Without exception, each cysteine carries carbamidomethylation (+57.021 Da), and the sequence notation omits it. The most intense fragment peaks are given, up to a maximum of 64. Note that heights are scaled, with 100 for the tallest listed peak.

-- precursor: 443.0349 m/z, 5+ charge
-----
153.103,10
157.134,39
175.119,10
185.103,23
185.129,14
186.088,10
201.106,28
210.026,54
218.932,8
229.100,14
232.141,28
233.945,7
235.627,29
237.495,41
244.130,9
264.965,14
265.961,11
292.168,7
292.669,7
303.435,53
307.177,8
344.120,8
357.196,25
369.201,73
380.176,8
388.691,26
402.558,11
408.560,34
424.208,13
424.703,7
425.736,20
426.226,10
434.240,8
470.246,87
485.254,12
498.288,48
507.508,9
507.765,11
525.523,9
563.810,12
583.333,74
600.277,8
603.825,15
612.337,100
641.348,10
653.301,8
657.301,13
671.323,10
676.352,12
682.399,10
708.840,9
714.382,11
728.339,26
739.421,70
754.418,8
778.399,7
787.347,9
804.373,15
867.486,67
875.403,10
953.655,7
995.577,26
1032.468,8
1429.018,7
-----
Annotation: a2 = 157.134, y1 = 175.119, y3 2+ = 185.103, b2 = 185.129, QG internal = 186.088, PM-CO internal = 201.106, PM internal = 229.100, y2 = 232.141, y4 2+ = 235.627, DK internal = 244.130, y5 2+ = 292.168, GGND internal = 344.120, PMK internal = 357.196, y3 = 369.201, y11 3+ = 408.560, y8-NH3 2+ = 425.736, y8 2+ = 434.240, y4 = 470.246, PMKQ internal = 485.254, y9 2+ = 498.288, y10 2+ = 563.810, y5 = 583.333, b12-NH3 2+ = 600.277, y11-NH3 2+ = 603.825, y11 2+ = 612.337, PMKQGV internal = 641.348, y19 3+ = 676.352, y6 = 682.399, y13 2+ = 714.382, y7 = 739.421, y14 2+ = 778.399, y8 = 867.486, y9 = 995.577
Possible identities: {"IAGGNDKQGFPMKQGVLTHGR": 0.99}
Modifications: none; Elemental formula: C95H155N31O28S; Calculated mass: 2210.1379 Da; Precursor mass error: +0.1 ppm; Matched intensity: 68%; From protein: 40S ribosomal protein S6 (Dvir\GJ15976, B4MAT3); Location: 52-72; Taxon: Drosophila virilis; Measured neutral mass: 2210.138 Da; Order taken from the database: I1-A2, G3-K7, G9-F10

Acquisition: The material is from Drosophila virilis. Sample details: treatment: FLAG pull-down of MSL2vir-FLAG; extract: anti-FLAG affinity purification, on-bead tryptic digest. Proteins were digested with trypsin. Instrument used: Q Exactive HF. Fragmentation used: HCD.